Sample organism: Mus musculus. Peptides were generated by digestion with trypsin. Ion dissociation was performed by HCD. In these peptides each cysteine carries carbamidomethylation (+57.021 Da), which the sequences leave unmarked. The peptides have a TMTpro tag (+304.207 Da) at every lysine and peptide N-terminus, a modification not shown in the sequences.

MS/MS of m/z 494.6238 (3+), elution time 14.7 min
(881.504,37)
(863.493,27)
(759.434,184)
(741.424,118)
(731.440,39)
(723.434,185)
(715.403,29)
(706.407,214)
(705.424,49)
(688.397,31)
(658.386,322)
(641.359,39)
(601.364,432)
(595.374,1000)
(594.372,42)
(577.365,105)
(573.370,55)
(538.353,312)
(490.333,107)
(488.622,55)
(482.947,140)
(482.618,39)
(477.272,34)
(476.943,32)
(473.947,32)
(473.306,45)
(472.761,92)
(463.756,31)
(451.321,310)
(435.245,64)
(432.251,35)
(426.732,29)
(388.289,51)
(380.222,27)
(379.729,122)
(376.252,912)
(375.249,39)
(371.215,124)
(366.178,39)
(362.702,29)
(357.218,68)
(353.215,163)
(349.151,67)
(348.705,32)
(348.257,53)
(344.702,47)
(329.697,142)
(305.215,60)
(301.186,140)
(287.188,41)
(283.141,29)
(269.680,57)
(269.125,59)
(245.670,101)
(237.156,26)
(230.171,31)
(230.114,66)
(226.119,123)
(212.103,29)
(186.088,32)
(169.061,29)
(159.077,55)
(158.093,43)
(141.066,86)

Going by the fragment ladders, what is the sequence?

The precursor has m/z 494.6238 and charge 3+, which gives a neutral mass of 1480.850 Da.

y series (read from the C-terminus; start 19.018, water plus a proton):
y1 451.321: +432.303 = K(+304.21)
y2 538.353: +87.032 = S
y3 595.374: +57.021 = G
y4 723.434: +128.060 = Q
y6 881.504: +158.070 = a gap that could be A + S, or G + T
Between the last y ion and the whole peptide (MH+): 600.35 = residues left unassigned

In the b series, reading runs from the N-terminus and begins at a proton (1.007):
b1 376.252: +375.245 = A with the terminal +304.21
b2 473.306: +97.054 = P
b3 601.364: +128.058 = Q
b4 658.386: +57.022 = G
b5 759.434: +101.048 = T

APQGTQGSK, calculated mass 1480.849 Da, is the peptide that was matched.

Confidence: 0.99
Labelled peaks: 595.374 y3, 376.252 b1, 601.364 b3, 658.386 b4, 538.353 y2, 451.321 y1, 706.407 y4-NH3, 723.434 y4, 759.434 b5, 353.215 y4-H2O++, 226.119 PQ internal, 741.424 b5-H2O, 577.365 y3-H2O, 141.066 GT-H2O internal, 230.114 TQ internal, 305.215 tag ion, 269.680 y2++, 573.370 a3, 488.622 prec-H2O+++, 159.077 GT internal, 348.257 a1, 705.424 y4-H2O, 473.306 b2, 158.093 QG-CO internal, 641.359 b4-NH3, 731.440 a5, 881.504 y6, 432.251 y6-H2O++, 186.088 QG internal, 212.103 TQ-H2O internal, 283.141 PQG internal, 863.493 y6-H2O